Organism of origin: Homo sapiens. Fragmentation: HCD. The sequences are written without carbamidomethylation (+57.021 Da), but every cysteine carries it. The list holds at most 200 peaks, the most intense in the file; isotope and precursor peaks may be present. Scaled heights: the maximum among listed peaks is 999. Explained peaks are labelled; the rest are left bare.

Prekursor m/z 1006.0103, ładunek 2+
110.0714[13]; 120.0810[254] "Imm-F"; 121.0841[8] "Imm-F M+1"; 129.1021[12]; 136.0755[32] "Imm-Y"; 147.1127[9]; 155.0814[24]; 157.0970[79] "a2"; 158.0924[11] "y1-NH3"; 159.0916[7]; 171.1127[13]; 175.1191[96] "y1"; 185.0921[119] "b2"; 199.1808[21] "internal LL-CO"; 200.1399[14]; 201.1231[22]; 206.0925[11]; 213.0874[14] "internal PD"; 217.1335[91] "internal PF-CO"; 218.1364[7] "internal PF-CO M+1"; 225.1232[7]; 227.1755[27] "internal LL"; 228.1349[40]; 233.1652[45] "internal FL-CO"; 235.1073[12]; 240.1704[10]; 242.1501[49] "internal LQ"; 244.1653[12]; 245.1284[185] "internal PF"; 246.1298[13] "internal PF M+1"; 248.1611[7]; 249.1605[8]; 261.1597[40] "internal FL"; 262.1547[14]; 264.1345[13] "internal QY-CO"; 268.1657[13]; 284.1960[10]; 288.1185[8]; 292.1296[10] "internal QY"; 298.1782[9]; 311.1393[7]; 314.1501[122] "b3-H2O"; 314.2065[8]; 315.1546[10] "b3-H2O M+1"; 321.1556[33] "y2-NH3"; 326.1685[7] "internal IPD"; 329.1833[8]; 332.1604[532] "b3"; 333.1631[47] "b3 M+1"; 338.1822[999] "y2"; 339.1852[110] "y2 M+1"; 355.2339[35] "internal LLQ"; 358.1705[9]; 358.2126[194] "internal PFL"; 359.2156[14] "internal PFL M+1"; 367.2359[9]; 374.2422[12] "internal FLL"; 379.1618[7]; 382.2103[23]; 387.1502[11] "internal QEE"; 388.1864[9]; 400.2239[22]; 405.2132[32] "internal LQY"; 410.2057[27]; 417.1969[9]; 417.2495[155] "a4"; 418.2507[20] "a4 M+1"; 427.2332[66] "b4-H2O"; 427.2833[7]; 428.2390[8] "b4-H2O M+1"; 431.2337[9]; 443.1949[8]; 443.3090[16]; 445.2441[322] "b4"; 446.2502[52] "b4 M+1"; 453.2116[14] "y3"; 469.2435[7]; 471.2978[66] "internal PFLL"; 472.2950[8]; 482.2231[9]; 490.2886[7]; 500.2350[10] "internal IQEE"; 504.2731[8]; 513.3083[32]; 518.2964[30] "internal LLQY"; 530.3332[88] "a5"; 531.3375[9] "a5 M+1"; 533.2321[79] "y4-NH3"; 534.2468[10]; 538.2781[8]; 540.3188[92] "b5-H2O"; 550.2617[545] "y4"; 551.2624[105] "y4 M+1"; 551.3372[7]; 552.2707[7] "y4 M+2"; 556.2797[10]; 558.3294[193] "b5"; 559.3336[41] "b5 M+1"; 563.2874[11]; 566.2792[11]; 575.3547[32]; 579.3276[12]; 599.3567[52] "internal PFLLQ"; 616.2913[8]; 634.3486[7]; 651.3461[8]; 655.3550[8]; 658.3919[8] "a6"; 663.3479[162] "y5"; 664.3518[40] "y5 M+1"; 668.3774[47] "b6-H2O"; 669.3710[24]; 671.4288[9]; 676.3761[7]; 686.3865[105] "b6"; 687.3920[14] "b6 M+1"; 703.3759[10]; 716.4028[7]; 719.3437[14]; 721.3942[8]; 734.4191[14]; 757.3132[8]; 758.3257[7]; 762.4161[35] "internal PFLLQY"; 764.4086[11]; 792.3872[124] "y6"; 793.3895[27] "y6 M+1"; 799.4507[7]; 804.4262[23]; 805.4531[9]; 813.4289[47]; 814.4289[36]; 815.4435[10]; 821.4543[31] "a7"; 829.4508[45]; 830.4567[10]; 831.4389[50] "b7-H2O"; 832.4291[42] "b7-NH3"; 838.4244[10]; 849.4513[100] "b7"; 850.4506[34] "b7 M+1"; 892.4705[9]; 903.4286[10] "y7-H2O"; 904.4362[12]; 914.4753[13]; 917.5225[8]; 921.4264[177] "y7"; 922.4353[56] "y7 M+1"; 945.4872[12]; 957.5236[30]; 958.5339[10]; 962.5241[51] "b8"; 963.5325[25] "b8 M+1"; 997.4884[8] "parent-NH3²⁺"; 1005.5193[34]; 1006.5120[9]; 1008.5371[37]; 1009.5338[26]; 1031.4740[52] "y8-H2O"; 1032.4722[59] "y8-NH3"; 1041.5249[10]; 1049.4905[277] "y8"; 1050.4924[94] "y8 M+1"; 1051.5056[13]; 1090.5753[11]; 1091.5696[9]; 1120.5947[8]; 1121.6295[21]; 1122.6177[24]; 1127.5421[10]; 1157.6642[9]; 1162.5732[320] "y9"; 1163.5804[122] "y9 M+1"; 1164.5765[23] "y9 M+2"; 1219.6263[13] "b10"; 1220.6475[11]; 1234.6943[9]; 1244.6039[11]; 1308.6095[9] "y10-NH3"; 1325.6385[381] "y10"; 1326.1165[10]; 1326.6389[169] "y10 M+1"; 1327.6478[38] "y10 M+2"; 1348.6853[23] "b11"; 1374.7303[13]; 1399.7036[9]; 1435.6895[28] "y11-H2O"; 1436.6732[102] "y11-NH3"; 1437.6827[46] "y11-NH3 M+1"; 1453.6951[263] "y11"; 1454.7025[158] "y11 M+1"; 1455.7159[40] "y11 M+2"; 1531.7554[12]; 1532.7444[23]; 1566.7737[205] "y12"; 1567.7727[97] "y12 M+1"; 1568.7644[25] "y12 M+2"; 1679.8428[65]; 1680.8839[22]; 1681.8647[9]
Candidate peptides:
  SPFLLQYIQEEIPDYR (confidence 99%)
PTMs: none
Calculated mass: 2010.0098 Da
Cleavages seen: 14 of 15
Species: Homo sapiens
Observed mass: 2010.006 Da
Residues the ladder does not order: S1-P2